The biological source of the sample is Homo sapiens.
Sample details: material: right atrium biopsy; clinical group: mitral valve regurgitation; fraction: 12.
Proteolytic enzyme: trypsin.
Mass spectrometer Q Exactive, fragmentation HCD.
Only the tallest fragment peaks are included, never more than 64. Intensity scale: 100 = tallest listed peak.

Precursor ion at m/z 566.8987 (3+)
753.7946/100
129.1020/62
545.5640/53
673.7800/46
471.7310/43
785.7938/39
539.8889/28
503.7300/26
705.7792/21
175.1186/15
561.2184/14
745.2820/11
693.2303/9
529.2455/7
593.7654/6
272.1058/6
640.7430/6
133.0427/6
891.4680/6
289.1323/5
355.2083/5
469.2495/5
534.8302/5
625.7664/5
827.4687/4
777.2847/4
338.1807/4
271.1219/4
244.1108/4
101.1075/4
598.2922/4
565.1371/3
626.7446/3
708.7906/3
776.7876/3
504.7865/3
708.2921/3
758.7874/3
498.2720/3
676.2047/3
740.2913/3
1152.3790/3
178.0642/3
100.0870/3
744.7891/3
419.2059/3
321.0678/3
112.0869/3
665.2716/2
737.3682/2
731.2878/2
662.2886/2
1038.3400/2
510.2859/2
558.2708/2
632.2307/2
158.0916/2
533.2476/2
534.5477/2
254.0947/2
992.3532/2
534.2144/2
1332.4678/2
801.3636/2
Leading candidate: KC(+57.02)C(+57.02)EDGMRENPM(+15.99)R
How sure: near certain
Molecular formula: C63H107N23O24S4; Calculated mass: 1697.6742 Da; Mass error: +0.0 ppm; Matched intensity: 71%; Cleavages seen: 8 of 12; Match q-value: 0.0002; Source protein: Complement C3 (C3, P01024); Protein positions: 692-704
Annotated peaks: 101.1075 [a1+] | 112.0869 [imm. R-NH3] | 133.0427 [imm. C(cam)] | 158.0916 [y1-NH3+] | 175.1186 [y1+] | 271.1219 [b2-H2O+] | 272.1058 [b2-NH3+] | 289.1323 [b2+] | 321.0678 [int. C(+57.02)C(+57.02)] | 355.2083 [y3-CH4SO+] | 419.2059 [y3+] | 469.2495 [y4-CH4SO+] | 471.7310 [y8-CH4SO++] | 503.7300 [y8++] | 533.2476 [y4+] | 545.5640 [precursor-CH4SO+++] | 561.2184 [precursor-NH3+++] | 565.1371 [int. C(+57.02)C(+57.02)ED] | 593.7654 [y10-CH4SO++] | 598.2922 [y5-CH4SO+] | 625.7664 [y10++] | 632.2307 [b10-NH3++] | 640.7430 [b10++] | 662.2886 [y5+] | 673.7800 [y11-CH4SO++] | 676.2047 [b5-NH3+] | 693.2303 [b5+] | 705.7792 [y11++] | 753.7946 [y12-CH4SO++] | 776.7876 [y12-H2O++] | 777.2847 [y12-NH3++] | 785.7938 [y12++] | 801.3636 [y6-NH3+]